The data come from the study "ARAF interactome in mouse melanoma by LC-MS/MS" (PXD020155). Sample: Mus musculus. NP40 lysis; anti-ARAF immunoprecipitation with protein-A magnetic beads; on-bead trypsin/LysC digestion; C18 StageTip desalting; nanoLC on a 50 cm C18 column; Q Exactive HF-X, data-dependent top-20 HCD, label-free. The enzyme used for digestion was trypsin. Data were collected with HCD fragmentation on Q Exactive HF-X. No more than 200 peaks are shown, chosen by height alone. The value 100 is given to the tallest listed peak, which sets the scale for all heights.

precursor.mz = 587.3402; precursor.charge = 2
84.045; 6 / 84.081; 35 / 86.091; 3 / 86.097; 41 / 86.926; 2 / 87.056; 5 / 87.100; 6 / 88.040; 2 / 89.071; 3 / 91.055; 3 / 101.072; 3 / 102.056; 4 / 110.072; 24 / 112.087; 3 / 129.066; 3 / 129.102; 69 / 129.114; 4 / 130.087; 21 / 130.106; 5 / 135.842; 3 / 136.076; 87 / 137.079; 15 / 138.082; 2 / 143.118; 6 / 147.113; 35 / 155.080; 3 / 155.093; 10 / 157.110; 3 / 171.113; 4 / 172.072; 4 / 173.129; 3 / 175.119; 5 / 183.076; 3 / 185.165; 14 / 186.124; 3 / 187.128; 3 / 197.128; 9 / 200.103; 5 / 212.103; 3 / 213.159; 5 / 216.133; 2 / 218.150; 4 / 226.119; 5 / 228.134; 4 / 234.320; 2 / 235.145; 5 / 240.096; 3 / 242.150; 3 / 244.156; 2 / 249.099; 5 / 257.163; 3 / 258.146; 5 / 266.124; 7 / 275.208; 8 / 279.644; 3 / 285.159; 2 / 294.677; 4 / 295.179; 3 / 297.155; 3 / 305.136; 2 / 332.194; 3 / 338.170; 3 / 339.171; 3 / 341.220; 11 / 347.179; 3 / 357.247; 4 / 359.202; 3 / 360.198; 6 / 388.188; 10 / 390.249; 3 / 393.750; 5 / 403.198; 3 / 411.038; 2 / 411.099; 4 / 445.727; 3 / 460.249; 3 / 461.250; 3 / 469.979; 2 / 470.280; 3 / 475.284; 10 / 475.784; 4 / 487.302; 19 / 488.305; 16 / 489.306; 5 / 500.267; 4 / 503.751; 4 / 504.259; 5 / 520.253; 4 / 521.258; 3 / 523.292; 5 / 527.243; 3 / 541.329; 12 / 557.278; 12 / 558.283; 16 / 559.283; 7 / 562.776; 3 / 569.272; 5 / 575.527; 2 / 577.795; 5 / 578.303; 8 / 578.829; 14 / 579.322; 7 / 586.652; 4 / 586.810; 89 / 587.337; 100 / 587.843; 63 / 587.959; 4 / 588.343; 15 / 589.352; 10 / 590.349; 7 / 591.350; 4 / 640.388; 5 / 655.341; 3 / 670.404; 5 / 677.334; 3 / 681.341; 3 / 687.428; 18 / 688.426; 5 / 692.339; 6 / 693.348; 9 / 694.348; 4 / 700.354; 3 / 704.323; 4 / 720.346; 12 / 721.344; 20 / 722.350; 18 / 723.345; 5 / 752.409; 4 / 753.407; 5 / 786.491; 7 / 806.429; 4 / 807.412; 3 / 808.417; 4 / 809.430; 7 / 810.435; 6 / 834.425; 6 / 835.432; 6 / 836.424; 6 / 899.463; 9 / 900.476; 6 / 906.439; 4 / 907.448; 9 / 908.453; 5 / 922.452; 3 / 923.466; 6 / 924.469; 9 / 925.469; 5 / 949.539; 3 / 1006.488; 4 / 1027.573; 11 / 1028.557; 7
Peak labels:
147.113  y1 +K
275.208  y2 +K
687.428  y6
786.491  y7 +V
393.750  y7²⁺
475.284  y8²⁺ +Y
388.188  b3 +[-17.0265]-QIY
899.463  b8
1027.573  b9 +K
129.102  y1-H2O
130.087  y1-NH3
670.404  y6-NH3
527.243  b5-NH3
753.407  b7-H2O
84.045  a1
197.128  a2
360.198  a3
578.829  precursor-NH3²⁺
587.337  precursor²⁺
84.081  imm. K-NH3
86.097  imm. L/I
101.072  imm. Q
112.087  imm. R-NH3
129.114  imm. R
136.076  imm. Y
87.100  imm. L/I isotope
130.106  y1-H2O isotope
137.079  imm. Y isotope
138.082  imm. Y 2nd isotope
475.784  y8²⁺ isotope
587.843  precursor²⁺ isotope
588.343  precursor²⁺ 2nd isotope
688.426  y6 isotope
Assignment: [-17.0265]-QIYVGRAQKK 0.95
Modifications: cyclisation to pyroglutamate on the N-terminus; Molecular formula: C53H88N16O14; Theoretical neutral mass: 1172.6666 Da; Error: -0.6 ppm; Intensity explained: 47%; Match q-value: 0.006; Order not shown by the fragments: Q1-I2, G5-Q8